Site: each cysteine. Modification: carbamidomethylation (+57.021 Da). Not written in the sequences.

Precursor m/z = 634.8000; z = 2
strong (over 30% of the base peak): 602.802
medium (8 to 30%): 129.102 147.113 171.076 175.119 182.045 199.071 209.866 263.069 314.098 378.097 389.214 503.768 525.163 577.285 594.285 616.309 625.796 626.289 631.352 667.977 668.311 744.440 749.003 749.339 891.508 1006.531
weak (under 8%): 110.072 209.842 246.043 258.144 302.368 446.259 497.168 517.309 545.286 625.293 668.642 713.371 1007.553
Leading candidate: DM(ox)DFLNKNQK
Assignment confidence: confident
Close rivals: -
Modified residues: oxidation on M2
Calculated monoisotopic mass: 1267.5867 Da
Precursor mass error: -1.0 ppm
From protein: Phosphatidylinositol 5-phosphate 4-kinase type-2 gamma (PIP4K2C, Q8TBX8)
Organism: Homo sapiens
Precursor neutral mass: 1267.585 Da
Stretches of unproven order: N8-Q9
What each peak is:
| m/z | ion |
|---|---|
| 602.802 | precursor-CH4SO 2+ |
| 378.097 | b3 |
| 129.102 | y1-H2O |
| 1006.531 | y8 |
| 263.069 | b2 |
| 744.440 | y6 |
| 626.289 | precursor-NH3 2+ |
| 631.352 | y5 |
| 147.113 | y1 |
| 891.508 | y7 |
| 577.285 | y9 2+ |
| 625.796 | precursor-H2O 2+ |
| 389.214 | y3 |
| 199.071 | b2-CH4SO |
| 525.163 | b4 |
| 314.098 | b3-CH4SO |
| 503.768 | y8 2+ |
| 258.144 | y2-NH3 |
| 497.168 | a4 |
| 446.259 | y7 2+ |
| 545.286 | y9-CH4SO 2+ |
| 517.309 | y4 |

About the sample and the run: In terms of species, the sample is from Homo sapiens. The sample: material: cultured breast cancer cells. The protease here was trypsin. Fragmentation: HCD.